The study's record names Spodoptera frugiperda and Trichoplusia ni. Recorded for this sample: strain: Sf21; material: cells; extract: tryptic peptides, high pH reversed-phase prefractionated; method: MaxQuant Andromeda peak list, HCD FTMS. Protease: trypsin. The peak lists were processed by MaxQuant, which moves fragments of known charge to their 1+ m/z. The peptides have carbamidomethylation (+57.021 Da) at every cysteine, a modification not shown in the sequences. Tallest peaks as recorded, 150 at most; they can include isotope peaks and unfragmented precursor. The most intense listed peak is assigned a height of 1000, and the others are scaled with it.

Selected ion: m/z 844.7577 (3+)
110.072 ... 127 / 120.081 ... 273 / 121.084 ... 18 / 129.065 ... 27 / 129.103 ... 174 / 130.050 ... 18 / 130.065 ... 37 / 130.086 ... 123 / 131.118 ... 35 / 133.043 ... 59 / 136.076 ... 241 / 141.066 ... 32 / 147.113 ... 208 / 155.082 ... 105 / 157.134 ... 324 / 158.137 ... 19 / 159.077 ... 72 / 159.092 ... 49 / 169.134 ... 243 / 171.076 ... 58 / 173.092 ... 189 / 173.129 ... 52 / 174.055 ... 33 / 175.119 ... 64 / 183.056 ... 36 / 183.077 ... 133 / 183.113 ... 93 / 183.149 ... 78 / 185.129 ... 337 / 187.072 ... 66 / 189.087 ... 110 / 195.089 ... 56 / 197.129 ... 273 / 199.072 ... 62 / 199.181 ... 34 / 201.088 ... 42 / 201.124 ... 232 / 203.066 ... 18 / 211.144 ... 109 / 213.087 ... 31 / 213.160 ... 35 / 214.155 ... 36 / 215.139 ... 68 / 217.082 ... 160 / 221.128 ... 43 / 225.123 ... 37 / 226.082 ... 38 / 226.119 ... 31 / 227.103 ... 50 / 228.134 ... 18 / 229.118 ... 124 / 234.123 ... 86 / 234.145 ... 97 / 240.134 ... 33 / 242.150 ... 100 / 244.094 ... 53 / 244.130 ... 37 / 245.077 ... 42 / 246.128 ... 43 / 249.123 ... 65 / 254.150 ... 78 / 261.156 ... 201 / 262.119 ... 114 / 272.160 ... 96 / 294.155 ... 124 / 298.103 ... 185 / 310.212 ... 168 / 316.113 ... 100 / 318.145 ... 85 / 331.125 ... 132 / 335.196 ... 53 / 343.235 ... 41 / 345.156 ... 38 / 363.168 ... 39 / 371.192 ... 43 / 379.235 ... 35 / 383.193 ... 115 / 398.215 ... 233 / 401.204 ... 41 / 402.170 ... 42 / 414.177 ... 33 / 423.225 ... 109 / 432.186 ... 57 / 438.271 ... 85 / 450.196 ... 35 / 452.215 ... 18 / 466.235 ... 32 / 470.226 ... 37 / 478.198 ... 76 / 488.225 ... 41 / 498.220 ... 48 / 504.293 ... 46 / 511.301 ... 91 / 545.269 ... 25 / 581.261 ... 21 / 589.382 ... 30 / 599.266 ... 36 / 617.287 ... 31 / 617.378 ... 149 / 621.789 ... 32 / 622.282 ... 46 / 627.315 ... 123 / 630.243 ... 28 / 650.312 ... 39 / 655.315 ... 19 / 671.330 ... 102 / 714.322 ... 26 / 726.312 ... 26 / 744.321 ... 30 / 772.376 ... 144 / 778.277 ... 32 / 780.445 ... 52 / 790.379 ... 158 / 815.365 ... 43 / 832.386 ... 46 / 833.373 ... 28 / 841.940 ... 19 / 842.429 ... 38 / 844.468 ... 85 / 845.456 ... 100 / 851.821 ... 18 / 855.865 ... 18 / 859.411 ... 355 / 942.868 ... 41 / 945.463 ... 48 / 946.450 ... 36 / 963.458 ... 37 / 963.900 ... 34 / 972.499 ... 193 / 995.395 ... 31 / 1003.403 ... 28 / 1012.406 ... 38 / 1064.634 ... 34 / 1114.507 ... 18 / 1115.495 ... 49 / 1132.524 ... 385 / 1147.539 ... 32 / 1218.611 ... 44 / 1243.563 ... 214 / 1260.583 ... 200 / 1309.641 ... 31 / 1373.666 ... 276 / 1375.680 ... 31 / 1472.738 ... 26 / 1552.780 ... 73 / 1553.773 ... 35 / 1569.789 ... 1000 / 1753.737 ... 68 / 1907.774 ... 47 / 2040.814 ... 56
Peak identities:
110.072  imm. H
120.081  imm. F
121.084  imm. F isotope
129.103  y1-H2O
130.086  y1-NH3
133.043  imm. C(cam)
141.066  internal AS-H2O
147.113  y1
157.134  a2
158.137  a2 isotope
159.077  internal AS
169.134  internal PV-CO
171.076  internal TS-H2O
173.129  internal SL-CO
183.113  internal SL-H2O
183.149  internal LP-CO
185.129  b2
189.087  internal TS
197.129  internal PV
199.072  internal SE-H2O
201.124  internal SL
211.144  internal LP
213.160  internal VL
214.155  internal LQ-CO
217.082  internal SE
221.128  internal FT-CO
226.082  internal EN-H2O
234.123  internal NF-CO
242.150  internal LQ
244.094  internal EN
244.130  y2-NH3
249.123  internal FT
254.150  b3-H2O
261.156  y2
262.119  internal NF
272.160  b3
310.212  internal LPV
331.125  internal SEN
345.156  internal NFT-H2O
363.168  internal NFT
383.193  b4-H2O
398.215  y3
401.204  b4
438.271  internal PVLQ
450.196  internal NFTS
498.220  b5-NH3
511.301  y4
621.789  y10-H2O++
622.282  y10-NH3++
671.330  y5
772.376  y6
832.386  b8-H2O
833.373  b8-NH3
841.940  y14++
859.411  y7
945.463  b9-H2O
946.450  b9-NH3
972.499  y8
1114.507  y9-H2O
1115.495  y9-NH3
1132.524  y9
1243.563  y10-NH3
1260.583  y10
1373.666  y11
1472.738  y12
1569.789  y13
Likeliest peptide: IASENFTSLPVLQCLSTCLHNK (99%)
PTMs: only the fixed ones
Elemental formula: C109H178N30O35S2
Precursor mass error: +0.0 ppm
Share of listed intensity explained: 64%
Bonds covered: 17 of 21
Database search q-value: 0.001